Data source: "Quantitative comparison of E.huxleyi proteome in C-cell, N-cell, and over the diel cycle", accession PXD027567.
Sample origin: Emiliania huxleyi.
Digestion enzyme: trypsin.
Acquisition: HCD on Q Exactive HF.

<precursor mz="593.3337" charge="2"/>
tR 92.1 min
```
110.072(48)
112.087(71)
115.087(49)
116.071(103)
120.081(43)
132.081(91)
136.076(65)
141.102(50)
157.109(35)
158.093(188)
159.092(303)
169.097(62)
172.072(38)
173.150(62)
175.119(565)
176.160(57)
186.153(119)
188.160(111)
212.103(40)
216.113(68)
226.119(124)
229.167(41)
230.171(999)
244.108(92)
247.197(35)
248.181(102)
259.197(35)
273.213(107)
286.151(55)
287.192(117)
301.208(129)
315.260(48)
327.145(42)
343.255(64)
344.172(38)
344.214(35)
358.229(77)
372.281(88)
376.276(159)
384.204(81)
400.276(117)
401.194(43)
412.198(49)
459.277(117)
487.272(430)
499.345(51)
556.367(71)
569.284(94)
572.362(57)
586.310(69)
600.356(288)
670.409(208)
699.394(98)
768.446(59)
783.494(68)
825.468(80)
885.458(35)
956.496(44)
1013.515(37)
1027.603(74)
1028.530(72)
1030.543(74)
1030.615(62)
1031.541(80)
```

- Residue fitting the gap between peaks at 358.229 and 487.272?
  The difference is 129.043, which corresponds to glutamate (E), residue mass 129.043.

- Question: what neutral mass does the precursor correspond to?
  It is 1184.653 Da, since (m/z − 1.00728) × 2 gives that value.

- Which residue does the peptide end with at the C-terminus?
  Arginine, R.

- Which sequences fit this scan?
  [+229.1629]-AGELPAGWR - 0.99

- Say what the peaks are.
  175.119: y1, 586.310: y5, 699.394: y6, 885.458: y8, 301.208: b1, 358.229: b2, 487.272: b3, 600.356: b4, 768.446: b6, 825.468: b7, 157.109: y1-H2O, 158.093: y1-NH3, 344.172: y2-NH3, 401.194: y3-NH3, 569.284: y5-NH3, 273.213: a1, 459.277: a3, 572.362: a4, 226.119: int(PAG), 412.198: int(PAGW), 112.087: immonium R-NH3, 159.092: immonium W, 230.171: cleaved tag
Probable second peptide in the scan: [+229.1629]-GLVGNIVQR (2+, m/z 592.87): 400.276: b2, 499.345: b3, 556.367: b4, 670.409: b5, 783.494: b6